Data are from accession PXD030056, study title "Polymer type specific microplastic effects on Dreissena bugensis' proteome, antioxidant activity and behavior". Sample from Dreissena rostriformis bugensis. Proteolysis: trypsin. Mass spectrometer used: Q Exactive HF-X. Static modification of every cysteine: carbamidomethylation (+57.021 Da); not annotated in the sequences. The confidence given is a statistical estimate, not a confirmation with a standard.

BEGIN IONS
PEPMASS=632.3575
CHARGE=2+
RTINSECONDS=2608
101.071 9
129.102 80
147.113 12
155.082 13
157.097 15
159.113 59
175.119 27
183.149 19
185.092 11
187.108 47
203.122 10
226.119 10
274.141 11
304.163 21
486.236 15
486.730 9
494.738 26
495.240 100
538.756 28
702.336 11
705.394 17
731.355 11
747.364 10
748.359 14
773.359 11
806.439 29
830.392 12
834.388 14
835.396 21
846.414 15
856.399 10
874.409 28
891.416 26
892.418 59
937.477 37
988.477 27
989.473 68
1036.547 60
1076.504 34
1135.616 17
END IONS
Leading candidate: KVVMTSSSVAVR
Reliability: 99%
Elemental formula: C53H98N16O17S
Error: -1.0 ppm
Share of listed intensity explained: 18%
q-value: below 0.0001
Order taken from the database: S6-V11
What each peak is: y1 at 175.119, y7 at 705.394, y8 at 806.439, y9 at 937.477, y10 at 1036.547, y11 at 1135.616
Probable second peptide in the scan: SVSPGSNSLEER, charge 2, m/z 631.30; its peaks: b2 at 187.108, b3 at 274.141, y2 at 304.163, y6 at 747.364, y8 at 891.416, y9 at 988.477